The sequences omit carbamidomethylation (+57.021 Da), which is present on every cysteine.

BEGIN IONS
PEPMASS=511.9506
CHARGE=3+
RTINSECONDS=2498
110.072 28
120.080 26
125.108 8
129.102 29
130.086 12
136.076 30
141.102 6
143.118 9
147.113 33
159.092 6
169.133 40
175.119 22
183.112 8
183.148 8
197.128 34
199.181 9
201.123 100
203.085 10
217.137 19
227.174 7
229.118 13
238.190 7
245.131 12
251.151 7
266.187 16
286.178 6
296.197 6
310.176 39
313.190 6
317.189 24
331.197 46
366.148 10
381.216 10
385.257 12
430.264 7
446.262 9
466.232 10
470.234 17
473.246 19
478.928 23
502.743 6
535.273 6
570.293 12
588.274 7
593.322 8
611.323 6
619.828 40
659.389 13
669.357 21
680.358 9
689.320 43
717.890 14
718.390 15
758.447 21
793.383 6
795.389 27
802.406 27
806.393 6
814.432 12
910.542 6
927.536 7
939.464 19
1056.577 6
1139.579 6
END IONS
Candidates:
1) VPVVSLHITDNPSR | very strong, 99%
PTMs: none
Calculated mass: 1532.8311 Da
Matched intensity: 38%
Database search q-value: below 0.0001
Protein match: Inactive dipeptidyl peptidase 10 (Dpp10, Q6NXK7)
Location: 499-512
Taxon: Mus musculus
Observed mass: 1532.830 Da
Residues whose order the peaks leave open: S5-L6, N11-S13
Explained peaks: 175.119 y1 | 473.246 y4 | 588.274 y5 | 689.320 y6 | 802.406 y7 | 939.464 y8 | 470.234 y8++ | 1139.579 y10 | 570.293 y10++ | 619.828 y11++ | 669.357 y12++ | 717.890 y13++ | 478.928 y13+++ | 197.128 b2 | 296.197 b3 | 680.358 b13++ | 169.133 a2 | 286.178 internal-VVS | 110.072 Imm-H | 718.390 y13++ M+1

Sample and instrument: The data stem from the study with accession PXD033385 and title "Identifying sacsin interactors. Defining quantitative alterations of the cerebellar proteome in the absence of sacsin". The study covers Homo sapiens and Mus musculus. Conditions of this sample: strain: C57BL/6; material: cerebellum; genotype: Sacs knockout; extract: whole tissue lysate (8 M urea); method: Orbitrap Exploris 480. Protease: trypsin. Ions fragmented via HCD.